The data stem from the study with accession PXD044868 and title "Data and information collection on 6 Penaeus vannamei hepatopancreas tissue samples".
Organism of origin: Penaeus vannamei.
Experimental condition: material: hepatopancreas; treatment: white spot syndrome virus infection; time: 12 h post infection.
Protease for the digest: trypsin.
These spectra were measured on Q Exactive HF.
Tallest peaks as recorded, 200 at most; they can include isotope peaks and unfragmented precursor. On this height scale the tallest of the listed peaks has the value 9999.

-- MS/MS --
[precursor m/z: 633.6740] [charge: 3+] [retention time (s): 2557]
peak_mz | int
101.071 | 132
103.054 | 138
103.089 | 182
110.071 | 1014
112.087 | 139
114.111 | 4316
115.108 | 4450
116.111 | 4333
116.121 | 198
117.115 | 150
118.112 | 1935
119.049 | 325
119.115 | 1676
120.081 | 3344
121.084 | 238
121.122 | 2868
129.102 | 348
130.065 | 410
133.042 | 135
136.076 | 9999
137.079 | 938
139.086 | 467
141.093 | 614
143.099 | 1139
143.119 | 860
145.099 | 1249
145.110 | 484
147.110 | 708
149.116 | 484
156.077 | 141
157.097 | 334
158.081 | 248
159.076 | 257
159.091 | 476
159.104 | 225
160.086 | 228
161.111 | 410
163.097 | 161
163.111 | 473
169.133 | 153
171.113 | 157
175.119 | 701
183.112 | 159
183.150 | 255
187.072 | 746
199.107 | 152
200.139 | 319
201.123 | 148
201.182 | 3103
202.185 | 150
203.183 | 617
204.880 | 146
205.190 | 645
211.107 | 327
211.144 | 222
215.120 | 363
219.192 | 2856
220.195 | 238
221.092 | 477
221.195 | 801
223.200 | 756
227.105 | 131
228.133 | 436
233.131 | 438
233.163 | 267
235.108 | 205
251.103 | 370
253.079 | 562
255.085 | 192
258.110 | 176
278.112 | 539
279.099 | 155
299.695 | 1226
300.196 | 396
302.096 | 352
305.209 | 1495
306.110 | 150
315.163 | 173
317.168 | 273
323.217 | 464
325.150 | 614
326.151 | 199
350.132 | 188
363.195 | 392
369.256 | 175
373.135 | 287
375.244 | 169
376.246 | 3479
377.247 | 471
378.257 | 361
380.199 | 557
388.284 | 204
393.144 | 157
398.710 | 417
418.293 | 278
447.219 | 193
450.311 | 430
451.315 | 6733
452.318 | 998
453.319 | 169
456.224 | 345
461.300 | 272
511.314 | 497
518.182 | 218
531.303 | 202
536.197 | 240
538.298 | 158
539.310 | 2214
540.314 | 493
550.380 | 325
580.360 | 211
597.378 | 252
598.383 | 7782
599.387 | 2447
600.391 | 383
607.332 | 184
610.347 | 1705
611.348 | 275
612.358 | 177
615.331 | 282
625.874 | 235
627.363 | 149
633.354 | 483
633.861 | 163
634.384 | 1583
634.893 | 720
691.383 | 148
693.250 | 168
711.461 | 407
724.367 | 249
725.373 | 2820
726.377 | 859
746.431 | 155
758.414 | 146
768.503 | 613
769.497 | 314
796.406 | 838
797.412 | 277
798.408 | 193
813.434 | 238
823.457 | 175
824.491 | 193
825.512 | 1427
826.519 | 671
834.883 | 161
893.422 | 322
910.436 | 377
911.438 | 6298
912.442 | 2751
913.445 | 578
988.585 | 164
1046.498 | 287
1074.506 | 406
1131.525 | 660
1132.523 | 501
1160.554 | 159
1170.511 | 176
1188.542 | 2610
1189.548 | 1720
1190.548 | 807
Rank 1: (+304.21)-AYAN(+0.98)ADYGGIFK(+304.21)
How sure: almost certain
Close rivals: none
Mods: an iTRAQ 8-plex tag on the N-terminus, deamidation on N4 and an iTRAQ 8-plex tag on K12
Precursor mass error: -1.8 ppm
Precursor neutral mass: 1898.000 Da
Order not fixed by the main ion series: none
What each peak is: 136.08 = imm Y; 598.38 = y2; 451.32 = y1; 911.44 = b6; 115.11 = reporter ion; 116.11 = reporter ion; 114.11 = reporter ion; 376.25 = b1; 121.12 = reporter ion; 725.37 = b4; 912.44 = b6 iso1; 1188.54 = b9; 599.39 = y2 iso1; 539.31 = b2; 118.11 = reporter ion; 1189.55 = b9 iso1; 610.35 = b3; 119.12 = reporter ion; 305.21 = intact tag; 825.51 = y5; 299.70 = y2++; 452.32 = y1 iso1; 137.08 = imm Y iso1; 726.38 = b4 iso1; 796.41 = b5; 1190.55 = b9 iso2; 187.07 = int AN(+0.98); 826.52 = y5 iso1; 1131.53 = b8; 913.45 = b6 iso2; 278.11 = int YGG; 1132.52 = b8 iso1; 511.31 = a2; 540.31 = b2 iso1; 221.09 = int YG; 377.25 = b1 iso1; 228.13 = int GGI; 711.46 = y3; 1074.51 = b7; 300.20 = y2++ iso1; 600.39 = y2 iso2; 251.10 = int DY-CO; 302.10 = int N(+0.98)AD; 893.42 = b6-H2O; 373.14 = int AN(+0.98)AD; 1046.50 = a7; 797.41 = b5 iso1; 611.35 = b3 iso1; 159.08 = int AN(+0.98)-CO; 235.11 = int YA; 116.12 = reporter ion; 798.41 = b5 iso2; 350.13 = int YAN(+0.98); 1170.51 = b9-H2O; 258.11 = int AN(+0.98)A; 453.32 = y1 iso2; 988.59 = y6; 1160.55 = a9; 171.11 = int GI; 279.10 = int DY; 117.12 = reporter ion